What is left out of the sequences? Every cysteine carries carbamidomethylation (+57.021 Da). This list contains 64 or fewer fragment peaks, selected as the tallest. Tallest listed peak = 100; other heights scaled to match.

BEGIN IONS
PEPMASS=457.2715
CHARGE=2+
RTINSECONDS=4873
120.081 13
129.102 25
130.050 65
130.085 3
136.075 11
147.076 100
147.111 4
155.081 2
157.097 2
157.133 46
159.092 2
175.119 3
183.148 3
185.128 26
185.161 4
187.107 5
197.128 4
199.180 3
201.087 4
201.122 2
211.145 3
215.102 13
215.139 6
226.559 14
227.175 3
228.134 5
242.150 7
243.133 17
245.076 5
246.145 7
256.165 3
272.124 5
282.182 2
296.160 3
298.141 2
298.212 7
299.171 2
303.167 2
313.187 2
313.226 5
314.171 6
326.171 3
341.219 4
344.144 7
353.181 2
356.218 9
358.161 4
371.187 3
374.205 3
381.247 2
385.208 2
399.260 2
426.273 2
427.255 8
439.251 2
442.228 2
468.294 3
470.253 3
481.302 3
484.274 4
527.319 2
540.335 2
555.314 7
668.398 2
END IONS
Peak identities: {"147.076": "y1 +Q", "246.145": "y2 +V", "303.167": "y3 +G", "374.205": "y4 +A", "185.128": "b2 +AI", "298.212": "b3 +L", "427.255": "b4 +E", "540.335": "b5 +L", "668.398": "b7 +AG", "130.050": "y1-17", "228.134": "y2-18", "157.133": "a2", "399.260": "a4", "129.102": "internal GV-28", "157.097": "internal GV", "199.180": "internal IL-28", "215.139": "internal LE-28", "227.175": "internal IL", "242.150": "internal LAG", "243.133": "internal LE", "296.160": "internal ELA-18", "314.171": "internal ELA", "341.219": "internal LAGV", "356.218": "internal ILE"}
Candidate sequences:
1. AILELAGVQ (confidence 0.99)
PTMs: none; Chemical formula: C41H72N10O13; Monoisotopic mass: 912.5280 Da; Mass error: +0.5 ppm; Share of listed intensity explained: 68%; Cleavages seen: 7 of 8; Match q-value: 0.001; Protein's organism: Fervidobacterium pennivorans; Termini: one end was not made by the enzyme

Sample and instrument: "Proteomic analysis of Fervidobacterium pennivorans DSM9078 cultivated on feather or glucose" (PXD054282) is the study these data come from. Taxonomy: Fervidobacterium pennivorans DSM 9078. Proteins were cut into peptides with trypsin. Run on Orbitrap Exploris 480.